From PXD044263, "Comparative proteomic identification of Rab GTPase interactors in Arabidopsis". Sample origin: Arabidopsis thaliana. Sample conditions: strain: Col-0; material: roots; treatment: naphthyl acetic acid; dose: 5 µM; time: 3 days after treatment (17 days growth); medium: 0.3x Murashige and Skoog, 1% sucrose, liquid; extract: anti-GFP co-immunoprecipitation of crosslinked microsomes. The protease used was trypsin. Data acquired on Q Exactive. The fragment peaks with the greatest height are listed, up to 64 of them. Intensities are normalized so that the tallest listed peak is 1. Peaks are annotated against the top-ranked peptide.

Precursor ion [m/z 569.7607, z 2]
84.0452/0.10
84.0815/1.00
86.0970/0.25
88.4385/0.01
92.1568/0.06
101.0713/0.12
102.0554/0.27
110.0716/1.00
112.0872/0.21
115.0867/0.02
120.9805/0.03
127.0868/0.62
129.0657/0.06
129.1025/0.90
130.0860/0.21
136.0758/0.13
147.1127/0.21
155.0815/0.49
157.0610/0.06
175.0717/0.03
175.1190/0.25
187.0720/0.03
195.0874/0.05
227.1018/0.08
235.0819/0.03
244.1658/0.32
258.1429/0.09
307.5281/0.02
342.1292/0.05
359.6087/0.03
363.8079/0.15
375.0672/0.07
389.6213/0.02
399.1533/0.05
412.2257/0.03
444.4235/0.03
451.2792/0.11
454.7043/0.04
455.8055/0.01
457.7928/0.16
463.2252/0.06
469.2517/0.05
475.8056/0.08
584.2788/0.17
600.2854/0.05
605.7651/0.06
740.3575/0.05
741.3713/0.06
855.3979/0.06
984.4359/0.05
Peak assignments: 84.0452 -> Imm-E-H2O | 84.0815 -> Imm-K-NH3 | 101.0713 -> Imm-Q | 102.0554 -> Imm-E | 110.0716 -> Imm-H | 127.0868 -> a(2) | 129.1025 -> y(1)-H2O | 130.0860 -> y(1)-NH3 | 147.1127 -> y(1) | 155.0815 -> b(2) | 258.1429 -> y(2)-NH3 | 342.1292 -> int(PED) | 399.1533 -> b(4) | 412.2257 -> y(3) | 469.2517 -> y(4) | 584.2788 -> y(5) | 855.3979 -> y(8) | 984.4359 -> y(9)
Candidates, best first:
- GPEDGVN[Deamidated]GHQK [0.99]
Molecular formula: C46H71N15O19
Calculated monoisotopic mass: 1137.5051 Da
Explained intensity: 68%
Backbone bonds with an ion: 7 of 10